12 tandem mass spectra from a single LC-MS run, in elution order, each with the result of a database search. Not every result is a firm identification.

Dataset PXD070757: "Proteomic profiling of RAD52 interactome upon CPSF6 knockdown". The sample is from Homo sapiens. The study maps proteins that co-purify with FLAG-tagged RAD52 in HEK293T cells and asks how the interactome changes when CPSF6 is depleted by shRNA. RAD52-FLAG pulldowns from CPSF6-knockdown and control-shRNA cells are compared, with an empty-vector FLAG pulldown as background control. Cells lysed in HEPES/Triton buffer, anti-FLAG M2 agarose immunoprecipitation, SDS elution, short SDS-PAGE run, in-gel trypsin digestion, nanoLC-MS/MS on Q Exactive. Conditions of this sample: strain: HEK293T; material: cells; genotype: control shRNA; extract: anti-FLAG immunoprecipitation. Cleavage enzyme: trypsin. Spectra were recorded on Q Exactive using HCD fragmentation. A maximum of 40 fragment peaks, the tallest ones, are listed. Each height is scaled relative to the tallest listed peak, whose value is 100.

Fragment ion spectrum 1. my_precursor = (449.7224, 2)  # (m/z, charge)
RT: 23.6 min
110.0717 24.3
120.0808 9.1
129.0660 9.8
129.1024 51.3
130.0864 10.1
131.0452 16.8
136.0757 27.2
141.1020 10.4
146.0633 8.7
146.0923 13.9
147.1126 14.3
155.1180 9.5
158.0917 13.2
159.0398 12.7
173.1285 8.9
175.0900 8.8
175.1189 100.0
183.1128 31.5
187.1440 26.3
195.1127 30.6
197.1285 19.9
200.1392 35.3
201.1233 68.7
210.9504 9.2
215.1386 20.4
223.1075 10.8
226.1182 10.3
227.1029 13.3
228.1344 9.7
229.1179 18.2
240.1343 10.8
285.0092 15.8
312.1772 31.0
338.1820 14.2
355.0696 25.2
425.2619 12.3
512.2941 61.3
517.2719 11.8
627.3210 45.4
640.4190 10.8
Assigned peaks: 110.07 (imm H); 131.05 (a1); 158.09 (y1-NH3); 159.04 (b1); 175.12 (y1); 312.18 (y2); 338.18 (int(SLH)); 425.26 (y3); 512.29 (y4); 627.32 (y5)
ID: (carb)-DLDSLHR
Estimated confidence: highly likely
Also possible: none
Molecular formula: C36H59N13O14
Intensity explained: 37%
Cleavages seen: 6 of 6
Species: Homo sapiens
Order not shown by the fragments: none

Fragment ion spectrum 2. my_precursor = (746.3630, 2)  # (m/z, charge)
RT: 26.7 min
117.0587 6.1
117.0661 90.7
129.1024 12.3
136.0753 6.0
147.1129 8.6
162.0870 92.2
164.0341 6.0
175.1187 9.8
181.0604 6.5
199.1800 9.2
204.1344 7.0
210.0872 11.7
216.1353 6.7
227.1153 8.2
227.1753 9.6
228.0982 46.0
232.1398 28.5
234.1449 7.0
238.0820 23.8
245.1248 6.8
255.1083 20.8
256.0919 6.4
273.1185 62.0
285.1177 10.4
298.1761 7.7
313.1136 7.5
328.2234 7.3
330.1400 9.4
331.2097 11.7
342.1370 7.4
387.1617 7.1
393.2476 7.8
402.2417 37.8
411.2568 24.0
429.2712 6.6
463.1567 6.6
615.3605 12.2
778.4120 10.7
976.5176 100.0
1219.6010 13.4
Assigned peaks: 117.07 (a1); 136.08 (imm Y); 175.12 (y1); 232.14 (y2); 245.12 (a2); 255.11 (b2-H2O); 256.09 (b2-NH3); 273.12 (b2); 313.11 (b3-NH3); 330.14 (b3); 331.21 (y3); 387.16 (b4); 402.24 (y4); 615.36 (y6); 778.41 (y7); 976.52 (y9); 1219.60 (y12)
ID: (cam)-SQGGEPTYNVAVGR
Estimated confidence: more likely than not
Also possible: none

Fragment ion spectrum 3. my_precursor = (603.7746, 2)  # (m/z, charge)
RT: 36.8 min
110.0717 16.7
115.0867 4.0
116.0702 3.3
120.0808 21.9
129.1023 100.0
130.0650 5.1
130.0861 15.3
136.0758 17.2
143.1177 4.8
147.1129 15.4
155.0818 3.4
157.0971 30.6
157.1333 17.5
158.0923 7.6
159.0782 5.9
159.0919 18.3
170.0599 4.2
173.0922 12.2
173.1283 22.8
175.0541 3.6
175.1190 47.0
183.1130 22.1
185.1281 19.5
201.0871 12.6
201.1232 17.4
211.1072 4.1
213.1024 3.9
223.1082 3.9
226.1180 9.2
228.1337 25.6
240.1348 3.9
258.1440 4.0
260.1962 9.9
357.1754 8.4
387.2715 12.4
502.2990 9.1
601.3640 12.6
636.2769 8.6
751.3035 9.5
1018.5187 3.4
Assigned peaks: 129.10 (a1); 155.08 (int(TA-H2O)); 157.10 (b1); 158.09 (y1-NH3); 173.09 (int(TA)); 175.12 (y1); 201.09 (int(AE)); 228.13 (b2); 357.18 (b3); 636.28 (y5); 751.30 (y6)
ID: (carb)-IAEVDC(cam)TAER
Estimated confidence: highly likely
Also possible: none
Molecular formula: C47H79N15O20S
Intensity explained: 46%
Cleavages seen: 6 of 9
Species: Homo sapiens
Order not shown by the fragments: C6-E9

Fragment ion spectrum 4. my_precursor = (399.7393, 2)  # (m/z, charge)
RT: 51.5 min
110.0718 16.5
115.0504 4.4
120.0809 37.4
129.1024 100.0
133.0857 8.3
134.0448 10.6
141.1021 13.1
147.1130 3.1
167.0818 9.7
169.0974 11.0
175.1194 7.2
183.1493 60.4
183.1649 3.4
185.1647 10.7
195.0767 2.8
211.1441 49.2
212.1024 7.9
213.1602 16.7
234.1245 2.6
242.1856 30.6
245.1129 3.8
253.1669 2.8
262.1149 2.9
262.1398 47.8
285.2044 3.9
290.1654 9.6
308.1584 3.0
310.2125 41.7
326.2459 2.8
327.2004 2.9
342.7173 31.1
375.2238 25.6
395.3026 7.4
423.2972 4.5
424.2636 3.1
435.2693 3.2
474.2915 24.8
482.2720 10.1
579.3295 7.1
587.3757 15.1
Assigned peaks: 115.05 (b1); 134.04 (y1); 212.10 (b2); 245.11 (y2-NH3); 262.14 (y2); 310.21 (int(PLV)); 326.25 (int(LVL)); 342.72 (y6(2+)); 375.22 (y3); 423.30 (int(PLVL)); 474.29 (y4); 587.38 (y5)
ID: (carb)-APLVLKD
Estimated confidence: highly likely
Also possible: none
Molecular formula: C36H63N9O11
Intensity explained: 33%
Cleavages seen: 6 of 6
Species: Homo sapiens
Order not shown by the fragments: none

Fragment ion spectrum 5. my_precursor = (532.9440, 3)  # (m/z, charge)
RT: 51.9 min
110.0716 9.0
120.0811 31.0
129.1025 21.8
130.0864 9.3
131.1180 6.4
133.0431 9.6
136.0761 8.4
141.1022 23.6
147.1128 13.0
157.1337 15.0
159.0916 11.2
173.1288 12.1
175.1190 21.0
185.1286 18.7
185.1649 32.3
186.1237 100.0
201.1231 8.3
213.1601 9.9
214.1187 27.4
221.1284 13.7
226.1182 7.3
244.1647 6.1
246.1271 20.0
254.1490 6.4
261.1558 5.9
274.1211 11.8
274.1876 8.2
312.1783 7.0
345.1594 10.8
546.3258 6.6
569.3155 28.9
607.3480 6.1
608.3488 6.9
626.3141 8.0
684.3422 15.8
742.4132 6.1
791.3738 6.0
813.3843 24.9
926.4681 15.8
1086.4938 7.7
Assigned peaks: 110.07 (imm H); 133.04 (imm C(cam)); 157.13 (int(IA-CO)); 173.13 (int(SI-CO)); 175.12 (y1); 185.13 (int(IA)); 185.16 (int(VI-CO)); 186.12 (a2); 201.12 (int(SI)); 213.16 (int(VI)); 214.12 (b2); 246.13 (int(LC(cam)-CO)); 274.12 (int(LC(cam))); 312.18 (y2); 345.16 (int(ALC(cam))); 569.32 (y5); 684.34 (y6); 813.38 (y7); 926.47 (y8); 1086.49 (y9)
ID: (cam)-GVIALC(cam)IEDGSIHR
Estimated confidence: more likely than not
Also possible: none

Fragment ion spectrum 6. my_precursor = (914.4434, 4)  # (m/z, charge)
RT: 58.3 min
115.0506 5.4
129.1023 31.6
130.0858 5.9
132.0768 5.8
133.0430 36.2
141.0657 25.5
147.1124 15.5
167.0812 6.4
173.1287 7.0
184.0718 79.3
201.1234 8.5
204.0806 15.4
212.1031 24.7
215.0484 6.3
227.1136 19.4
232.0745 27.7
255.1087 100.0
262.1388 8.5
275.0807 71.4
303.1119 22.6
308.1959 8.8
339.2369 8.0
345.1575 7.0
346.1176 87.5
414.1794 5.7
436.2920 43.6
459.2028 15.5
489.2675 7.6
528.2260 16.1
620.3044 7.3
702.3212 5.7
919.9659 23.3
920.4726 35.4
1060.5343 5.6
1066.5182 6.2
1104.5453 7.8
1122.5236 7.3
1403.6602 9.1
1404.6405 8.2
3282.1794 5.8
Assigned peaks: 115.05 (b1); 129.10 (y1-H2O); 130.09 (y1-NH3); 133.04 (imm C(cam)); 147.11 (y1); 262.14 (y2); 275.08 (b2); 308.20 (int(PPI)); 339.24 (int(PIK)); 345.16 (int(C(cam)AL)); 346.12 (b3); 436.29 (int(PPIK)); 459.20 (b4); 489.27 (y4); 528.23 (b5-H2O); 620.30 (y5); 702.32 (y13(2+)); 919.97 (y17(2+)); 920.47 (y17(2+)+i); 1403.66 (y13)
ID: (carb)-AC(cam)ALSIEESC(cam)RPGDKVPPIKPNAGEESVMNLDK
Estimated confidence: less likely
Also possible: none

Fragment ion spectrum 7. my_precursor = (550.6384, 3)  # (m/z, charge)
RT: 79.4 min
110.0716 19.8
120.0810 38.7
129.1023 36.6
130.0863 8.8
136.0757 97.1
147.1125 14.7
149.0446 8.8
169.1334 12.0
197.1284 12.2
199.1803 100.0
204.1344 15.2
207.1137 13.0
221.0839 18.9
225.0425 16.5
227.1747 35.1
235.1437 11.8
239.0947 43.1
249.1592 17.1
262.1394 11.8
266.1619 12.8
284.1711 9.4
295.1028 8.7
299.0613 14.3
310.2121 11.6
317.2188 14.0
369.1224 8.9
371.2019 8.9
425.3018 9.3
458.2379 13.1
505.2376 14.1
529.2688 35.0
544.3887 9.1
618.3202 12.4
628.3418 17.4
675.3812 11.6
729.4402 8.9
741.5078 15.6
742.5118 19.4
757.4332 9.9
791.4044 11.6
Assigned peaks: 110.07 (imm H); 129.10 (y1-H2O); 130.09 (y1-NH3); 136.08 (imm Y); 147.11 (y1); 266.16 (y2-H2O); 284.17 (y2); 371.20 (y3); 458.24 (y4); 529.27 (y5); 628.34 (y6); 675.38 (b5); 791.40 (y7)
ID: K(carb)VIQYLAYVASSHK
Estimated confidence: about even
Also possible: (carb)-KVIQYLAYVASSHK (less likely)
These differ only in where the modification sits.

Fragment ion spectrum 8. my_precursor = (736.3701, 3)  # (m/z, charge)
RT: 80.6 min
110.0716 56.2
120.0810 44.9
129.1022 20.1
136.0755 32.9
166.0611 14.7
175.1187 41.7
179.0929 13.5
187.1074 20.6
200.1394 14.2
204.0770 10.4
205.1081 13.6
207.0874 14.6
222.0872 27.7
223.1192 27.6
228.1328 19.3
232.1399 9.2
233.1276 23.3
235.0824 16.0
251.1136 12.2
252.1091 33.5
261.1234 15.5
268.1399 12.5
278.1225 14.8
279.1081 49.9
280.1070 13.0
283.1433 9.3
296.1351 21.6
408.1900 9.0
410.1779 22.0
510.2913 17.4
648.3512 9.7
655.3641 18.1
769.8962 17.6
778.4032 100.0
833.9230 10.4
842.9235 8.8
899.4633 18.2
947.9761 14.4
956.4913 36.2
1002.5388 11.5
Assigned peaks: 110.07 (imm H); 120.08 (imm F); 136.08 (imm Y); 175.12 (y1); 200.14 (int(NL-CO)); 228.13 (int(NL)); 233.13 (int(PY-CO)); 252.11 (int(HN)); 261.12 (int(PY)); 268.14 (a2); 278.12 (b2-H2O); 296.14 (b2); 408.19 (int(PYF)); 410.18 (b3); 510.29 (y8(2+)); 648.35 (y10(2+)); 655.36 (y5-NH3); 769.90 (y12-NH3(2+)); 778.40 (y12(2+)); 833.92 (y13-H2O(2+)); 842.92 (y13(2+)); 899.46 (y14(2+)); 947.98 (y15-NH3(2+)); 956.49 (y15(2+)); 1002.54 (y8-NH3)
ID: (cam)-THNLEPYFESFINNLRR
Estimated confidence: less likely
Also possible: TH(cam)NLEPYFESFINNLRR (less likely)
These differ only in where the modification sits.

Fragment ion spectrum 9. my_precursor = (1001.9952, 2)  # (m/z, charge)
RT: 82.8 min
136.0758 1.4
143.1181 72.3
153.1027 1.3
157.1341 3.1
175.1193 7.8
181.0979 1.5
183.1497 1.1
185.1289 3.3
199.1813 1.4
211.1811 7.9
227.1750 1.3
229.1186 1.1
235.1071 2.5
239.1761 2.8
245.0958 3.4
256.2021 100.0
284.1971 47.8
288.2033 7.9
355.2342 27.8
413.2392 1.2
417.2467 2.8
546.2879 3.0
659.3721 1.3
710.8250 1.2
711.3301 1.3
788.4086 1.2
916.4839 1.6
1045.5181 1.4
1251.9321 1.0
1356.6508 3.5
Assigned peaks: 143.12 (a1); 157.13 (int(LA-CO)); 175.12 (y1); 185.13 (int(LA)); 229.12 (int(LD)); 245.10 (int(PM(ox))); 256.20 (a2); 284.20 (b2); 288.20 (y2); 355.23 (b3); 413.24 (int(LALD)); 417.25 (y3); 546.29 (y4); 659.37 (y5); 710.83 (y11(2+)); 711.33 (y11(2+)+i); 788.41 (y6); 1045.52 (y8); 1356.65 (y11-CH4SO)
ID: (cam)-LLALDPM(ox)MEQEIEEIR
Estimated confidence: about even
Also possible: (cam)-LLALDPMM(ox)EQEIEEIR (less likely)
These differ only in where the modification sits.

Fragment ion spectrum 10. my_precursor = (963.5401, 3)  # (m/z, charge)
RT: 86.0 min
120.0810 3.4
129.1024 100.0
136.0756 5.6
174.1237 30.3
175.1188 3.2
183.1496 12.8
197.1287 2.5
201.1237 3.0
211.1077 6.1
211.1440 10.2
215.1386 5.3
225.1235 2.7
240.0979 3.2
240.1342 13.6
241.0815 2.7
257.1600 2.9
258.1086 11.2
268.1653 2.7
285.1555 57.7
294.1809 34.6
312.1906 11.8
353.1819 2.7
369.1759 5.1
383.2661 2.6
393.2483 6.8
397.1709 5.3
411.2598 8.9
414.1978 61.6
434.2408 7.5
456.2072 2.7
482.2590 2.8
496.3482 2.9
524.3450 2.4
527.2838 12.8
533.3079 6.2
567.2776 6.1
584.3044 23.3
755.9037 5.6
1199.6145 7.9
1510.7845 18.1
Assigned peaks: 129.10 (a1); 175.12 (y1); 183.15 (int(PL-CO)); 197.13 (int(LT-H2O)); 201.12 (int(LS)); 211.14 (int(PL)); 215.14 (int(LT)); 240.10 (int(QE-H2O)); 257.16 (a2); 258.11 (int(QE)); 285.16 (b2); 294.18 (int(PLT-H2O)); 312.19 (int(PLT)); 397.17 (b3-NH3); 411.26 (int(PLTV)); 414.20 (b3); 524.35 (int(PLTVL)); 527.28 (b4); 567.28 (b5-NH3); 584.30 (b5); 755.90 (y13(2+)); 1199.61 (y10); 1510.78 (y13)
ID: (cam)-VQELGLSAPLTVLPTITC(cam)GHTIEILR
Estimated confidence: about even
Also possible: none

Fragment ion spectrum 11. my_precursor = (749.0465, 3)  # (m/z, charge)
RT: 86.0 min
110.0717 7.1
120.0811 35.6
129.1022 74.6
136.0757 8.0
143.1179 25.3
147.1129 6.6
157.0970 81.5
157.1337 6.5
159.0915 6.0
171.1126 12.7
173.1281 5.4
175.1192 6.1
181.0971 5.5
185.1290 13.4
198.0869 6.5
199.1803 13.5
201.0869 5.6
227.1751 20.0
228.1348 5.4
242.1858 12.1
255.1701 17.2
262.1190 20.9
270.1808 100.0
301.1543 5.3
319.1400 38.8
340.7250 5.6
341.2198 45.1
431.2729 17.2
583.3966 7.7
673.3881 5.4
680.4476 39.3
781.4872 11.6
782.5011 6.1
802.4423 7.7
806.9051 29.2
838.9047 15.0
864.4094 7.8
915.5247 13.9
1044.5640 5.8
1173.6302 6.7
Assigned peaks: 129.10 (a1); 147.11 (y1); 157.10 (b1); 157.13 (int(LA-CO)); 185.13 (int(LA)); 242.19 (a2); 270.18 (b2); 341.22 (b3); 431.27 (y3); 802.44 (y6); 806.91 (y13-CH4SO(2+)); 838.90 (y13(2+)); 915.52 (y7); 1044.56 (y8)
ID: (carb)-LLALDPMM(ox)EQEIEEIRQK
Estimated confidence: about even
Also possible: (carb)-LLALDPM(ox)MEQEIEEIRQK (less likely)
These differ only in where the modification sits.
Species: Homo sapiens

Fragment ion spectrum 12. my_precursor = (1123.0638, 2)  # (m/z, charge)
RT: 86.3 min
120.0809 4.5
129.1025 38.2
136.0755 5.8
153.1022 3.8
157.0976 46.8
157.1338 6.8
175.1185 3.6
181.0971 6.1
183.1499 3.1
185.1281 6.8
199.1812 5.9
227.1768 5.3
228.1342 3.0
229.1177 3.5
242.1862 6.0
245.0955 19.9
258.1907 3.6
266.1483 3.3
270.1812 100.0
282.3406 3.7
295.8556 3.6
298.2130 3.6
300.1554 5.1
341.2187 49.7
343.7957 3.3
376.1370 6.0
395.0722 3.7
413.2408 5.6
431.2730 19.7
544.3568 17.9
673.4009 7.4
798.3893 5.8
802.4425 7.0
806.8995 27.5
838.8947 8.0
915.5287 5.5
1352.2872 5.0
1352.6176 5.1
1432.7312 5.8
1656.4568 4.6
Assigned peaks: 129.10 (a1); 157.10 (b1); 157.13 (int(LA-CO)); 185.13 (int(LA)); 229.12 (int(LD)); 242.19 (a2); 245.10 (int(PM(ox))); 270.18 (b2); 298.21 (int(LAL)); 300.16 (int(ALD)); 341.22 (b3); 376.14 (int(PM(ox)M)); 413.24 (int(LALD)); 431.27 (y3); 544.36 (y4); 673.40 (y5); 802.44 (y6); 915.53 (y7)
ID: (carb)-LLALDPM(ox)MEQEIEEIRQK
Estimated confidence: more likely than not
Also possible: (carb)-LLALDPMM(ox)EQEIEEIRQK (less likely)
These differ only in where the modification sits.
Species: Homo sapiens